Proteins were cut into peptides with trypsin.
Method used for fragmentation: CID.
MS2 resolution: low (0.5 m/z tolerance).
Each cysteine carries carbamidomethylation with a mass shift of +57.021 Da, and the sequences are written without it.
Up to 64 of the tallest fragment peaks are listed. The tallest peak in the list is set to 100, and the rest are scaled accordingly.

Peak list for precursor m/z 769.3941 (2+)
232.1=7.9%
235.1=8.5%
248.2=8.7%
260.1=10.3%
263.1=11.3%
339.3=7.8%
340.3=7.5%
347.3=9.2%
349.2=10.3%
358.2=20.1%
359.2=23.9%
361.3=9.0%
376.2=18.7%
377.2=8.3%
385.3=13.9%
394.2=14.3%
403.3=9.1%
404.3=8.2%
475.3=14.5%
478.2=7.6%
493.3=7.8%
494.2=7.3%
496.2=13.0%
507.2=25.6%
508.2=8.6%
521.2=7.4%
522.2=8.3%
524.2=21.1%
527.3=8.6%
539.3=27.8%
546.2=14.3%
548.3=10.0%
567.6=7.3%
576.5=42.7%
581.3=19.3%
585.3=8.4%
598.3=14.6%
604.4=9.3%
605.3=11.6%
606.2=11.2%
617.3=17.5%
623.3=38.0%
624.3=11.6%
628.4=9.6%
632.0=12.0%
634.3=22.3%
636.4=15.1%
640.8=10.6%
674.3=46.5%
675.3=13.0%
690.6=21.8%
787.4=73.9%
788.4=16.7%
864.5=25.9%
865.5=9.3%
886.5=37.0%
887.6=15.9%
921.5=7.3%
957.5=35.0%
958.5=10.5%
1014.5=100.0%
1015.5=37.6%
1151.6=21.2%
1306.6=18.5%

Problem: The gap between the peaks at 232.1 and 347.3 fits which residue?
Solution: The residue mass of aspartate (D) is 115.0, which matches the gap of 115.2.

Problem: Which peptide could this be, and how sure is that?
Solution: SAVEHGAVLGAAQDGR (prob. 90%)

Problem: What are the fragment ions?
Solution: 232.1 (y2) | 347.3 (y3) | 359.2 (a4) | 376.2 (b8^2+) | 394.2 (y8^2+) | 475.3 (y4) | 496.2 (a5) | 524.2 (b5) | 546.2 (y5) | 567.6 (y12-H2O^2+) | 576.5 (y12^2+) | 581.3 (b6) | 617.3 (y6) | 634.3 (b7-H2O) | 640.8 (y13^2+) | 674.3 (y7) | 675.3 (y7 isotope) | 690.6 (y14^2+) | 787.4 (y8) | 788.4 (y8 isotope) | 864.5 (b9) | 865.5 (b9 isotope) | 886.5 (y9) | 887.6 (y9 isotope) | 921.5 (b10) | 957.5 (y10) | 958.5 (y10 isotope) | 1014.5 (y11) | 1015.5 (y11 isotope) | 1151.6 (y12) | 1306.6 (b14)

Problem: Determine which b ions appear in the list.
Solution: b5, b6, b8, b9, b10 and b14.

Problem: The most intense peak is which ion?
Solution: At m/z 1014.5 the ion is y11, which denotes the last 11 residues (GAVLGAAQDGR), charge 1+.

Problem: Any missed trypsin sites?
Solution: None.

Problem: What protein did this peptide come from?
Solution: NAD(P)-dependent oxidoreductase (B9G79_04725, A0A1Z3N606, Bdellovibrio bacteriovorus), residues 151 to 166.